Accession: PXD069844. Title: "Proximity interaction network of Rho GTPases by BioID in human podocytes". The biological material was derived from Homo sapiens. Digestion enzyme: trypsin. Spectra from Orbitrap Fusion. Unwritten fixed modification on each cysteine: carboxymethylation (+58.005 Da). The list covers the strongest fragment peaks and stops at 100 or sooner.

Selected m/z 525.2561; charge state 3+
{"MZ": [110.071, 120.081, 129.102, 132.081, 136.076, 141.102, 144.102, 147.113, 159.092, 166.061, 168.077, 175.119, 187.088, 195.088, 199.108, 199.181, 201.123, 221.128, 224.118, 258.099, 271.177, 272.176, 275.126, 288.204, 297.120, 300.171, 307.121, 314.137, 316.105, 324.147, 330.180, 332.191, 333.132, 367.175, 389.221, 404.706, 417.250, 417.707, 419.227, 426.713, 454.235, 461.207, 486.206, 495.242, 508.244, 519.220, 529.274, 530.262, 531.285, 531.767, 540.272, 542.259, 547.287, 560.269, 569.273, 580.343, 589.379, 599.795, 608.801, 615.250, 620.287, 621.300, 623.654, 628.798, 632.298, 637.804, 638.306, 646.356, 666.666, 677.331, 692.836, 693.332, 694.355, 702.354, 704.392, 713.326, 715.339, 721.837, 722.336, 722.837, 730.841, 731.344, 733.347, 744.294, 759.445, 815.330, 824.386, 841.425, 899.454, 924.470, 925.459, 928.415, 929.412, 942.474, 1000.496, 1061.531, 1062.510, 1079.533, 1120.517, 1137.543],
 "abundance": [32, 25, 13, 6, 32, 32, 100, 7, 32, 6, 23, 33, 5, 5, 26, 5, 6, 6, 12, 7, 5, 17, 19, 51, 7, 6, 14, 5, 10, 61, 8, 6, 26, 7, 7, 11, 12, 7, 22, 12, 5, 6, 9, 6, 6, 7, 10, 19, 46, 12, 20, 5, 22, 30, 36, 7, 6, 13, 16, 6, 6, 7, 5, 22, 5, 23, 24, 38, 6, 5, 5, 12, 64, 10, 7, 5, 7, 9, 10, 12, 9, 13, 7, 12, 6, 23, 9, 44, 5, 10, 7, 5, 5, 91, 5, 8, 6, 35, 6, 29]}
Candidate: CPQVEEAIVQSGQK
ID confidence: 99%
Elemental formula: C65H108N18O25S | Monoisotopic mass: 1572.7454 Da | Precursor mass error: +0.7 ppm | Matched intensity: 14% | Source protein: Guanine nucleotide-binding protein-like 3 (GNL3, Q9BVP2) | Species: Homo sapiens | Stretches of unproven order: C1-V4, G12-Q13
Labelled peaks: 147.113 (y1), 332.191 (y3), 419.227 (y4), 547.287 (y5), 646.356 (y6), 759.445 (y7), 486.206 (b4), 615.250 (b5), 744.294 (b6), 815.330 (b7), 928.415 (b8), 129.102 (y1-H2O), 529.274 (y5-H2O), 530.262 (y5-NH3), 1137.543 (b10-H2O), 929.412 (b8 isotope)